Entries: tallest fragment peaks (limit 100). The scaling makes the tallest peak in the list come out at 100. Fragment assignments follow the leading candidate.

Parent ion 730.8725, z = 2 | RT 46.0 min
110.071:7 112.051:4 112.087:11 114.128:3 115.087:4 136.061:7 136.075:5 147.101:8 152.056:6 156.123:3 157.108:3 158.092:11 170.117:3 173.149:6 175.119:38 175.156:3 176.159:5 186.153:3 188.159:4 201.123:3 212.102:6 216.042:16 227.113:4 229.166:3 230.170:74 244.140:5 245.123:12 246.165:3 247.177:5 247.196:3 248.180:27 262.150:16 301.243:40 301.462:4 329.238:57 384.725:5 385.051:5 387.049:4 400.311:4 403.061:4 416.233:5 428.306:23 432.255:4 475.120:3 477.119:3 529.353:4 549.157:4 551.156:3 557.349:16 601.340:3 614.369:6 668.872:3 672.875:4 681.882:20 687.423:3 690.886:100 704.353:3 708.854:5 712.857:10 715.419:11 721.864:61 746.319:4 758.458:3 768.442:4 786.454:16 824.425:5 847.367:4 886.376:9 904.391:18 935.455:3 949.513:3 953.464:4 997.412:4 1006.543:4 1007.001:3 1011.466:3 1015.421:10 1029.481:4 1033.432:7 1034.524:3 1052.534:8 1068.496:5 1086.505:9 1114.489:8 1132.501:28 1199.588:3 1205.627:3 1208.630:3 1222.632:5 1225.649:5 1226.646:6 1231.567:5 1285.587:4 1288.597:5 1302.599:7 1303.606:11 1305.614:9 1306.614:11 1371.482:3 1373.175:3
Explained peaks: 175.119 = y1 +R; 262.150 = y2 +S; 432.255 = y4 +GL; 746.319 = y6 +AY[Phospho]; 847.367 = y7 +T; 904.391 = y8 +G; 1033.432 = y9 +E; 1132.501 = y10 +V; 329.238 = b1 +[TMT6plex]-V; 428.306 = b2 +V; 557.349 = b3 +E; 614.369 = b4 +G; 715.419 = b5 +T; 786.454 = b6 +A; 1029.481 = b7 +Y[Phospho]; 1086.505 = b8 +G; 1199.588 = b9 +L; 157.108 = y1-H2O; 158.092 = y1-NH3; 244.140 = y2-H2O; 245.123 = y2-NH3; 886.376 = y8-H2O; 1015.421 = y9-H2O; 1114.489 = y10-H2O; 768.442 = b6-H2O; 1011.466 = b7-H2O; 1068.496 = b8-H2O; 301.243 = a1; 400.311 = a2; 529.353 = a3; 687.423 = a5; 758.458 = a6; 681.882 = parent-H3PO4++; 721.864 = parent-H2O++; 201.123 = int(LS); 112.087 = Imm-R-NH3; 136.075 = Imm-Y; 216.042 = Imm-Y(ph); 230.170 = cleaved tag
Peptide matches: {"[TMT6plex]-VVEGTAY[Phospho]GLSR": "99%"}
Calculated mass: 1459.7275 Da
Explained intensity: 59%
Bond coverage: 10 of 10
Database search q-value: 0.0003
Protein's organism: Homo sapiens

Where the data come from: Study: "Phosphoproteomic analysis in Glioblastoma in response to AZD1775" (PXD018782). Species sampled: Homo sapiens. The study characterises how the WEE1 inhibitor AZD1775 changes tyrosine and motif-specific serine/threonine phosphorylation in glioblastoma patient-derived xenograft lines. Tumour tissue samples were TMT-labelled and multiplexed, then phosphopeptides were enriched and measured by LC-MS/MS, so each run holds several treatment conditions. The sample: strain: patient-derived xenograft line GBM12; material: glioblastoma xenograft tumour tissue; health: glioblastoma; method: TMT10plex labelling. Proteins were proteolysed with trypsin. Ions fragmented via HCD.